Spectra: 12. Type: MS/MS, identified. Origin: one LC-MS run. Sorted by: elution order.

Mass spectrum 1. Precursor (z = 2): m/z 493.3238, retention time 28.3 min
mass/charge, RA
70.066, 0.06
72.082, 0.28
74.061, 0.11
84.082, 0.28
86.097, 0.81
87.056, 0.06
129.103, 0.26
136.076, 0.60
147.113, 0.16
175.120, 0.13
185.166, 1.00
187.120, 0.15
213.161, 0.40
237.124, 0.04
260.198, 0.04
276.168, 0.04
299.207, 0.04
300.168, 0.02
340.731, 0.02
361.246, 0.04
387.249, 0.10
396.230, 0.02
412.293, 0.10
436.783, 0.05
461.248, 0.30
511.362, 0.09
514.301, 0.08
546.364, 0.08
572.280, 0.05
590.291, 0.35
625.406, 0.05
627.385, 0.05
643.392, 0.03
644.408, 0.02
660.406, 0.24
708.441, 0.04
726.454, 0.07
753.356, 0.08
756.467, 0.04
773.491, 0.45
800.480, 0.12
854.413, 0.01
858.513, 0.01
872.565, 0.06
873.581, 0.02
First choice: LVINGKTLK
Estimated confidence: confident
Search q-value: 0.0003; Measured neutral mass: 984.633 Da
What each peak is:
72.08	V immonium
74.06	T immonium
84.08	K-NH3 immonium
86.10	L/I immonium
87.06	N immonium
129.10	y1-H2O
147.11	y1
185.17	a2
213.16	b2
260.20	y2
300.17	internal NGK
361.25	y3
387.25	y7++
436.78	y8++
546.36	y5
625.41	b6
660.41	y6
708.44	b7-H2O
726.45	b7
756.47	y7-NH3
773.49	y7
872.57	y8
Probable co-eluting peptide: KAVIVNTYEGQTR, 3+, precursor 493.60. Ions: y1 175.12, y2 276.17, b3 299.21, b4 412.29, y4 461.25, b5 511.36, y5 590.29, y6 753.36

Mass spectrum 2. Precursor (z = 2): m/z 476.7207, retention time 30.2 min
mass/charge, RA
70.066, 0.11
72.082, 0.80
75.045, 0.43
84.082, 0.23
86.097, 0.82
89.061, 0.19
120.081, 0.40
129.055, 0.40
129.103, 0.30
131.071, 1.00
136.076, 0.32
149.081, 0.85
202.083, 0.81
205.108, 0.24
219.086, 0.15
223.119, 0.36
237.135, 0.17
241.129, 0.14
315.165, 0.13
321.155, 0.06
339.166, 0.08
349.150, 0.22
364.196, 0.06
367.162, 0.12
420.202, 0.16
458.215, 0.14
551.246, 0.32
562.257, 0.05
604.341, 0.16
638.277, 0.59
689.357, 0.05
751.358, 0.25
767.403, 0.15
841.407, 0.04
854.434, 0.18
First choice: SNLSMMNR
Estimated confidence: confident
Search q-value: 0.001; Measured neutral mass: 951.427 Da
What each peak is:
86.10	L/I immonium
202.08	b2
315.17	b3
420.20	y3
551.25	y4
638.28	y5
751.36	y6

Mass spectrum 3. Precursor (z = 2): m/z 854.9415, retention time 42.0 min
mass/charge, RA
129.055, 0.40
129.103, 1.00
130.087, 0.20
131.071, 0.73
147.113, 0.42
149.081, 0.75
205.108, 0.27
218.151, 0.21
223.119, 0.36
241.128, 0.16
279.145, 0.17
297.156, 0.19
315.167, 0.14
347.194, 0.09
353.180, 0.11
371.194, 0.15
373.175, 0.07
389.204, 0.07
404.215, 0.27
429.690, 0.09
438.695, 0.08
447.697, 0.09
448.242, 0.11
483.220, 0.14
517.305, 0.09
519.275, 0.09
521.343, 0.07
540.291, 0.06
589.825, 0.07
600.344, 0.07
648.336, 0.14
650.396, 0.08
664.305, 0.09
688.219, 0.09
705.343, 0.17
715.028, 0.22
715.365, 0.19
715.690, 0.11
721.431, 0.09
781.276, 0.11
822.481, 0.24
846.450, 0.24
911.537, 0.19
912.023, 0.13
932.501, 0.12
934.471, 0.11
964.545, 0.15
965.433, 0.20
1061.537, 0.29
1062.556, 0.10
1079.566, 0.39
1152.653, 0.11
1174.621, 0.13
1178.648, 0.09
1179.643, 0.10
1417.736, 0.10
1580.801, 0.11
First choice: KYNEIENTSLIGEAK
Estimated confidence: confident
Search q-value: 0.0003; Measured neutral mass: 1707.868 Da
What each peak is:
129.10	y1-H2O
130.09	y1-NH3
147.11	y1
218.15	y2
347.19	y3
371.19	internal IGEA
404.22	y4
517.31	y5
648.34	b5
932.50	y9
1061.54	y10
1174.62	y11
1417.74	y13
1580.80	y14

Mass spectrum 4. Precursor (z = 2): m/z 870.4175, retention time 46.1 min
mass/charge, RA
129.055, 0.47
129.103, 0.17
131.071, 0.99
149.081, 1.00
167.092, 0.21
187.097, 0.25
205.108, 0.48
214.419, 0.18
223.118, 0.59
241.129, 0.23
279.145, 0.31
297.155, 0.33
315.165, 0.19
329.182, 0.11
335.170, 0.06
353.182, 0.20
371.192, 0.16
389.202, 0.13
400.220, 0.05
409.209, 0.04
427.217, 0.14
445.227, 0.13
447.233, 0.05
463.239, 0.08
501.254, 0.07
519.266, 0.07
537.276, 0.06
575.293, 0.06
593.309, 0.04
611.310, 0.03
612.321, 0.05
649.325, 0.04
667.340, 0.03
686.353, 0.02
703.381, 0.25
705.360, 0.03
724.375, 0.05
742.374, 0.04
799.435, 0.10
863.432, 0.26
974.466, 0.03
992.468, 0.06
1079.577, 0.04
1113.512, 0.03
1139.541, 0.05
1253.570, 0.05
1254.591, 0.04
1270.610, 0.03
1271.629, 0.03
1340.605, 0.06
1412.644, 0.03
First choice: SIQASNFEPSGSM[Oxidation]QLK
Estimated confidence: probable
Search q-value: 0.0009; Measured neutral mass: 1738.820 Da
What each peak is:
129.10	y1-H2O
329.18	b3
400.22	b4
799.44	y8-CH4SO
863.43	y8
974.47	b9
992.47	y9
1139.54	y10
1253.57	y11
1340.61	y12

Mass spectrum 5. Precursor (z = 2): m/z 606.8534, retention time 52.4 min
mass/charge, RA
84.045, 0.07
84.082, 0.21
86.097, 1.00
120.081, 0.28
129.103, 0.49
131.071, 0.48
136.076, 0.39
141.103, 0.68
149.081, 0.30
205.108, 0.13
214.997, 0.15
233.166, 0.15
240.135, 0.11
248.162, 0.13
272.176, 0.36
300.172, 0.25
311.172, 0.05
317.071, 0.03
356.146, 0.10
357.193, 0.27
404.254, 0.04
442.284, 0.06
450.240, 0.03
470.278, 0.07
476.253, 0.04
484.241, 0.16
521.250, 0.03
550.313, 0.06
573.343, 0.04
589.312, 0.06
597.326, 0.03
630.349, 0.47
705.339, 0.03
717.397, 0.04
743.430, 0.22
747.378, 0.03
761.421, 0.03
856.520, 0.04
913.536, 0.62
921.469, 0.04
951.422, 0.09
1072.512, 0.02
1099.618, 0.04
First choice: LWGLLPEEKK
Estimated confidence: confident
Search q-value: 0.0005; Measured neutral mass: 1211.692 Da
What each peak is:
84.05	E-H2O immonium
84.08	K-NH3 immonium
86.10	L/I immonium
129.10	y1-H2O
272.18	a2
300.17	b2
356.15	internal PEE
357.19	b3
404.25	y3
442.28	a4
470.28	b4
484.24	internal PEEK
550.31	y9++
630.35	y5
743.43	y6
856.52	y7
913.54	y8
1099.62	y9

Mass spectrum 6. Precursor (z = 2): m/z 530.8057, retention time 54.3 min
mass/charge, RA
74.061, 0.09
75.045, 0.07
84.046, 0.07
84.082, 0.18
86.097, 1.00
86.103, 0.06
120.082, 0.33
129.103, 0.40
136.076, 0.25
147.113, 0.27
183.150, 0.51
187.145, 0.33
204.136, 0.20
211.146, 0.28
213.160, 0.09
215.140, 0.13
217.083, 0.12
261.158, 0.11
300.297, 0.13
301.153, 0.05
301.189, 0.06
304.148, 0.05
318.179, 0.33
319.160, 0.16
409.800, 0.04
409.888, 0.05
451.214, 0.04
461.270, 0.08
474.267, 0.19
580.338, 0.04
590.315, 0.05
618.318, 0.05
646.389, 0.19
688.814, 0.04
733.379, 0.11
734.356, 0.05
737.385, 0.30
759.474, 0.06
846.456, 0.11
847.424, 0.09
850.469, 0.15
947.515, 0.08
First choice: LPIFETVNK
Estimated confidence: confident
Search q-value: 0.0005; Measured neutral mass: 1059.597 Da
What each peak is:
74.06	T immonium
84.05	E-H2O immonium
84.08	K-NH3 immonium
86.10	L/I immonium
120.08	F immonium
129.10	y1-H2O
147.11	y1
183.15	a2
211.15	b2
261.16	y2
461.27	y4
474.27	y8++
590.32	y5
737.39	y6
850.47	y7
947.52	y8

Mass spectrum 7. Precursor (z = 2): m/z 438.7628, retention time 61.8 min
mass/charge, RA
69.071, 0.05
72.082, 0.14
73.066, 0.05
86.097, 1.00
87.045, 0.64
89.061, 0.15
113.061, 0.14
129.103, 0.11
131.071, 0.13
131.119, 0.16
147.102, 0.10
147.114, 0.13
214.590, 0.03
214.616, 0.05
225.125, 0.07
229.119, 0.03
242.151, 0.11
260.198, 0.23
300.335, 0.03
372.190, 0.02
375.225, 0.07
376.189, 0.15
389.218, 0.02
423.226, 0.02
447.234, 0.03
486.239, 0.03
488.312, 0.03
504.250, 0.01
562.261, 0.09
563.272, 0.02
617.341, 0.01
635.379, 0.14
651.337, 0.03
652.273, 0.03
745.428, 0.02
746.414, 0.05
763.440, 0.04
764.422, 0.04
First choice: IQFLDLK
Estimated confidence: confident
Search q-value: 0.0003; Measured neutral mass: 875.511 Da
What each peak is:
86.10	L/I immonium
129.10	y1-H2O
147.11	y1
225.13	b2-NH3
229.12	internal LD
242.15	b2
260.20	y2
372.19	b3-NH3
375.23	y3
376.19	internal FLD
389.22	b3
488.31	y4
504.25	internal QFLD
635.38	y5
745.43	y6-H2O
746.41	y6-NH3
763.44	y6

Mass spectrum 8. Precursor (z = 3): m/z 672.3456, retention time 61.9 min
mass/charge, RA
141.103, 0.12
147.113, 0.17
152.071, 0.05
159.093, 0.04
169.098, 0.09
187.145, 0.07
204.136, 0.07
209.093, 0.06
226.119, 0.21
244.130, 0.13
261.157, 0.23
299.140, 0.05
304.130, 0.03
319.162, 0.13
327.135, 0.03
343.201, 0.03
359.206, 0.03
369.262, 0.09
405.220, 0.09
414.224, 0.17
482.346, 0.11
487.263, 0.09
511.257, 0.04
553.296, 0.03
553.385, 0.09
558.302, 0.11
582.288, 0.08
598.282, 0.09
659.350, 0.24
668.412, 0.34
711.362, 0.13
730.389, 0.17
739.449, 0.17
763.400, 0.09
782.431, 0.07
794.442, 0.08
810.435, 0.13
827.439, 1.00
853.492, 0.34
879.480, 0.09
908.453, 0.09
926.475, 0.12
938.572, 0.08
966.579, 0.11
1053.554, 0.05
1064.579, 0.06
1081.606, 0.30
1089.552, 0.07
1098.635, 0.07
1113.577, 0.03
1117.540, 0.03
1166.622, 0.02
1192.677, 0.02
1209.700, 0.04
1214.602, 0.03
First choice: YGTITQVYYVPATAQSPR
Estimated confidence: probable
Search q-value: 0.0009; Measured neutral mass: 2014.015 Da
What each peak is:
226.12	internal ATA-H2O
244.13	internal ATA
304.13	b3-H2O
343.20	internal ITQ
359.21	y3
405.22	y8-H2O++
414.22	y8++
487.26	y4
558.30	y5
659.35	y6
730.39	y7
763.40	b7
827.44	y8
908.45	b8-H2O
926.48	b8

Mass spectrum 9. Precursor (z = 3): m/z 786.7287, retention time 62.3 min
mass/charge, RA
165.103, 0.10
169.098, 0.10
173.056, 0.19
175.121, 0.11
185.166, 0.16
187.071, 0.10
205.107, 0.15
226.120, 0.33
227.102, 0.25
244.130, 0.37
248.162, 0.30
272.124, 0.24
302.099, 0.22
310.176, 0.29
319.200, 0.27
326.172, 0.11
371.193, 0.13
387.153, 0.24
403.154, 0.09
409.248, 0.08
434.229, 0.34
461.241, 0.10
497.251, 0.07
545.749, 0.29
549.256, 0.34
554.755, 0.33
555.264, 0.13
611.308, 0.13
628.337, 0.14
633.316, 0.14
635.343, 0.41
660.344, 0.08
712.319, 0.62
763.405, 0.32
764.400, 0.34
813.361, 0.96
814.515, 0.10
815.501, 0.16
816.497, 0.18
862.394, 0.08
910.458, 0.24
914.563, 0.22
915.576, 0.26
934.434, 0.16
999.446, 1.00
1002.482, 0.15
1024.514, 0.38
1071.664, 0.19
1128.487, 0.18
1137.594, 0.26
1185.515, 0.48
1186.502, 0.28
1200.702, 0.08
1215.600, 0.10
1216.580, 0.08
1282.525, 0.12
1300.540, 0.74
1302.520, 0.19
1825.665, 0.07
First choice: ENNKQELHDILNFGAPEVYK
Estimated confidence: probable
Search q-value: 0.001; Measured neutral mass: 2357.164 Da
What each peak is:
310.18	y2
409.25	y3
497.25	b8++
545.75	b9-H2O++
554.76	b9++
611.31	b10++
635.34	y5
763.41	y7
910.46	y8
1024.51	y9
1137.59	y10

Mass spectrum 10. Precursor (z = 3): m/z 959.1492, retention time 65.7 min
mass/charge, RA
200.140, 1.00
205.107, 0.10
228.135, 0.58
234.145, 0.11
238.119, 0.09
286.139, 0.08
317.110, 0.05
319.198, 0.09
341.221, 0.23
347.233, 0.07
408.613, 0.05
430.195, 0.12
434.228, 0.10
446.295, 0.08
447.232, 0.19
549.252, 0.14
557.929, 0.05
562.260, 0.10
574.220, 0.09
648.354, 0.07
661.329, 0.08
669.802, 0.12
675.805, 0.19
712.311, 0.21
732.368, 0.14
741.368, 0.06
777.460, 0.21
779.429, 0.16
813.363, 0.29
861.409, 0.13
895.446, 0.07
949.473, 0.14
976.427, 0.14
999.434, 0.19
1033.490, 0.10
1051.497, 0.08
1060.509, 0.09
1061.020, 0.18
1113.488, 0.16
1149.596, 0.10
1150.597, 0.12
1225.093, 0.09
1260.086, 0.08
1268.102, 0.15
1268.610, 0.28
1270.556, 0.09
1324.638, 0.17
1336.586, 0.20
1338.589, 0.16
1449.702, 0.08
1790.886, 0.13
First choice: NILSNDVTQTPDKHYSISDVSDVLSK
Estimated confidence: probable
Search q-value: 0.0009; Measured neutral mass: 2874.426 Da
What each peak is:
200.14	a2
228.14	b2
234.15	y2
317.11	internal SND
341.22	b3
347.23	y3
446.30	y4
648.35	y6
895.45	y16++
949.47	y9
1060.51	y19++
1061.02	y19++ isotope
1149.60	y11
1150.60	y11 isotope
1268.10	y23++
1268.61	y23++ isotope
1324.64	y24++
1449.70	y13

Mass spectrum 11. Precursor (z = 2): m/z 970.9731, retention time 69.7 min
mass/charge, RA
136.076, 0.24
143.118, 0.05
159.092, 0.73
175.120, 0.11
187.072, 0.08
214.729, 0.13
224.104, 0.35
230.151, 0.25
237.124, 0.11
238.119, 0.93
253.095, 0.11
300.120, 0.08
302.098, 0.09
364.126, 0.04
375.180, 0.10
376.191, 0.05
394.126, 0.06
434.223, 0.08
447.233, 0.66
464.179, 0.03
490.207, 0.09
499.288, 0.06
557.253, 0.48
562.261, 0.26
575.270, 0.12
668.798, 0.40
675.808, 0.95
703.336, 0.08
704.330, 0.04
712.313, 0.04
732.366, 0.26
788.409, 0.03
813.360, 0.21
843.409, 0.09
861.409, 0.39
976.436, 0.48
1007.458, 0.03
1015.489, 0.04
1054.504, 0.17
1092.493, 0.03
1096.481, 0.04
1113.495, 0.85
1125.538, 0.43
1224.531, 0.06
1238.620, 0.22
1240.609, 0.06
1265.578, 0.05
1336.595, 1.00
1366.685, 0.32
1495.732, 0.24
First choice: DTTKEGAIAQLYSEMAGR
Estimated confidence: confident
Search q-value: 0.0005; Measured neutral mass: 1939.932 Da
What each peak is:
136.08	Y immonium
175.12	y1
300.12	b3-H2O
434.22	y4
557.25	b5-H2O
575.27	b5
703.34	b7
813.36	y7
1054.50	y9
1125.54	y10
1238.62	y11
1366.69	y13
1495.73	y14

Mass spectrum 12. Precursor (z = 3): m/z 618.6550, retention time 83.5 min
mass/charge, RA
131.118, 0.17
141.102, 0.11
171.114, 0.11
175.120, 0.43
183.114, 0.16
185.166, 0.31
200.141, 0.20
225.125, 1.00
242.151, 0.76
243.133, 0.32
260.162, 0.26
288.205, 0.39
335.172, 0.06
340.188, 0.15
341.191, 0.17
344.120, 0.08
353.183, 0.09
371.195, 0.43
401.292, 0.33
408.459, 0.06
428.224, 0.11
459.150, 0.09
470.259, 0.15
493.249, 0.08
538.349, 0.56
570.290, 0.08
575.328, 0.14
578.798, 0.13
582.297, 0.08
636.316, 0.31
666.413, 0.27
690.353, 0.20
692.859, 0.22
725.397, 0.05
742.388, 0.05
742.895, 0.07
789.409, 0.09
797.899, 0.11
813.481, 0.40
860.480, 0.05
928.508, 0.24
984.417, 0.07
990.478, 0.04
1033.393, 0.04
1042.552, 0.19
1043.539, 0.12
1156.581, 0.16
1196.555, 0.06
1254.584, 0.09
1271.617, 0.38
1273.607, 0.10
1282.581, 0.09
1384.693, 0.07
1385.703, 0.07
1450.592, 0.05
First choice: [Acetyl]-SLQVIDNNDFQHILR
Estimated confidence: confident
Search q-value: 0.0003; Measured neutral mass: 1852.943 Da
What each peak is:
175.12	y1
225.13	b2-H2O
242.15	internal LQ
243.13	b2
288.21	y2
344.12	internal DNN
353.18	b3-H2O
371.20	b3
401.29	y3
459.15	internal DNND
470.26	b4
538.35	y4
570.29	y9-NH3++
578.80	y9++
636.32	y10++
666.41	y5
692.86	y11++
742.39	y12++
742.90	y12++ isotope
797.90	y13-NH3++
813.48	y6
928.51	y7
1042.55	y8
1156.58	y9
1254.58	y10-NH3
1271.62	y10
1384.69	y11
1385.70	y11 isotope

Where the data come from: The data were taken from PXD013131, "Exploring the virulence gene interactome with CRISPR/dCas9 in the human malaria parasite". The biological source of the sample is Plasmodium falciparum 3D7. Enzyme: trypsin. MS2 spectra: HCD, acquired on Q Exactive HF-X.